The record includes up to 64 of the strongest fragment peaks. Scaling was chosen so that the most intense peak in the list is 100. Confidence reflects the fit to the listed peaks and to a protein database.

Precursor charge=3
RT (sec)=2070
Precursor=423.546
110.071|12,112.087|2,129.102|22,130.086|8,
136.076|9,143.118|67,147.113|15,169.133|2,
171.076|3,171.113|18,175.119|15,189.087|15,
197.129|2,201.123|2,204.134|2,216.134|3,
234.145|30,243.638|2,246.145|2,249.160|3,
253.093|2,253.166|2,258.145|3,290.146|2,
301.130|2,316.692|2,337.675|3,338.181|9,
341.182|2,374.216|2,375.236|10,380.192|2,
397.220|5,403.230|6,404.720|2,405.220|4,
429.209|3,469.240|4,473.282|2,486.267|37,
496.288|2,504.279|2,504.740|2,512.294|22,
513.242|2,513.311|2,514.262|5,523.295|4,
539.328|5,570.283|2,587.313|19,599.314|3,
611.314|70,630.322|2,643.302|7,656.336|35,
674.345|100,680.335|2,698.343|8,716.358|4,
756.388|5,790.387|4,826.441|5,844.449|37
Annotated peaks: y1 +K at 147.113, y4 +HDN at 513.242, b4 at 514.262, b5 +E at 643.302, b6 +L at 756.388, b8²⁺ +HD at 504.740, y1-H2O at 129.102, y1-NH3 at 130.086, a4 at 486.267, H immonium at 110.071, R-NH3 immonium at 112.087
Interpretation: RELDELHDNK (confidence 0.90)
Molecular formula: C52H85N17O20
Matched intensity: 17%
Bond coverage: 5 of 9
Neutral mass: 1267.616 Da

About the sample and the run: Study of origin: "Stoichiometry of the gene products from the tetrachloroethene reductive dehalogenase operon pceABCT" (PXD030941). The peptides result from digestion with trypsin. Instrument: Orbitrap Exploris 480.